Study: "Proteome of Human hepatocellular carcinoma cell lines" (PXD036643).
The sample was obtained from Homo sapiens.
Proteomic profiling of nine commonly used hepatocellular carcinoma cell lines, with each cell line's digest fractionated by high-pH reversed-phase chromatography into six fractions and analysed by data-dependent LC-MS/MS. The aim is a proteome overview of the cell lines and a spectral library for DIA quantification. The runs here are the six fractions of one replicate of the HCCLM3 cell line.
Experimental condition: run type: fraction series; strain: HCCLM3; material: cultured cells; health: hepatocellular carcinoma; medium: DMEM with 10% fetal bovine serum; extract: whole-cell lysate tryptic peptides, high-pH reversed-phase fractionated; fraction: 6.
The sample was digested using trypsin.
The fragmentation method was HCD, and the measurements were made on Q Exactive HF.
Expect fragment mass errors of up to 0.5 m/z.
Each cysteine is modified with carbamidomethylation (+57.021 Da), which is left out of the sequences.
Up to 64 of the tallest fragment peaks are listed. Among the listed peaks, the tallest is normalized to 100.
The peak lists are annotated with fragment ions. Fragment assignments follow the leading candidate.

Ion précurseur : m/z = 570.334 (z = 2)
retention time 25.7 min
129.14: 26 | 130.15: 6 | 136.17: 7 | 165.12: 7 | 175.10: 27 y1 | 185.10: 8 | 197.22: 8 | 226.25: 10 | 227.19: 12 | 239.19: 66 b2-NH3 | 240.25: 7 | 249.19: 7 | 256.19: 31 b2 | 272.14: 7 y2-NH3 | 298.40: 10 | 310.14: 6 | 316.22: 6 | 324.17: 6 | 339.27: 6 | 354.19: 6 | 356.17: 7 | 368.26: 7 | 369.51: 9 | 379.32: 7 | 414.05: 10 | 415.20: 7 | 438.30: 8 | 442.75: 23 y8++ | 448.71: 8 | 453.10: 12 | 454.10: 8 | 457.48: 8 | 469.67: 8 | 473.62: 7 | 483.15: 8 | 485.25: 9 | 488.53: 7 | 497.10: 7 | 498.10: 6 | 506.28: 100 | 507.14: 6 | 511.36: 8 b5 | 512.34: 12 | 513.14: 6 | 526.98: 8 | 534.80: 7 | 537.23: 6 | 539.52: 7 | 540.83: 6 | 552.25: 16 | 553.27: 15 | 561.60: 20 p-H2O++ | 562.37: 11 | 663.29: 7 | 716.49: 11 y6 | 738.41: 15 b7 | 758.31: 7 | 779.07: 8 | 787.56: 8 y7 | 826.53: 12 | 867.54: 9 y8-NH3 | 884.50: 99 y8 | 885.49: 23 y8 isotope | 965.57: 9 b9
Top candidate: VRPASLNLNR (confidence 0.99)
Calculated monoisotopic mass: 1138.6571 Da; Cleavages seen: 6 of 9; Organism: Homo sapiens; Cleavage: one end was not made by the enzyme; Residues the ladder does not order: V1-R2, L6-N7, L8-N9